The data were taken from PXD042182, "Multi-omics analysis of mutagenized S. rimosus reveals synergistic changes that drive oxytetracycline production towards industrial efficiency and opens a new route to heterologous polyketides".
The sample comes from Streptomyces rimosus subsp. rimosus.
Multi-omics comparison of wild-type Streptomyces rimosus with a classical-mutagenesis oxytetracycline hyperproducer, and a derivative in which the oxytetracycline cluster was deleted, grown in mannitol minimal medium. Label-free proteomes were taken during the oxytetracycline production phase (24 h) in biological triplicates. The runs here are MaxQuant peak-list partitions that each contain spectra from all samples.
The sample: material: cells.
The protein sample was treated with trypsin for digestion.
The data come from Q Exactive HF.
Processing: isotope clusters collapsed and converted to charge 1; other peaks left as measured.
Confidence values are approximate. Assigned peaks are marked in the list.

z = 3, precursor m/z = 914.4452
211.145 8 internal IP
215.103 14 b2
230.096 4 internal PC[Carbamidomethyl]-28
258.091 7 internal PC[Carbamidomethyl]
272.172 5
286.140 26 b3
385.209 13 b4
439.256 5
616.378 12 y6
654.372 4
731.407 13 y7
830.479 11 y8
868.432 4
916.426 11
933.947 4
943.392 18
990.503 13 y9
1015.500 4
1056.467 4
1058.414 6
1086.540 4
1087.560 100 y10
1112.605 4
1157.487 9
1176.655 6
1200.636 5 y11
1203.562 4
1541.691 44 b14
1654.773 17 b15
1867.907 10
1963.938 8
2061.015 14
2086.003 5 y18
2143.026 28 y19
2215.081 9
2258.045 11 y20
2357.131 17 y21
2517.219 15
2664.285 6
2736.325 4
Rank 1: DVAVVDGPWRDDTDIPC[Carbamidomethyl]VDAVVTAR
Conf.: 99%
Modified residues: carbamidomethylation on C17 | Elemental formula: C117H185N33O41S | Intensity explained: 69% | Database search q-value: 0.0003 | From protein: Purine nucleoside phosphorylase (yfiH, A0ABY3Z9S5) | Location: 76-100 | Species: Streptomyces rimosus | Observed mass: 2740.314 Da | Residues whose order the peaks leave open: D1-V2, P8-D14, A20-R25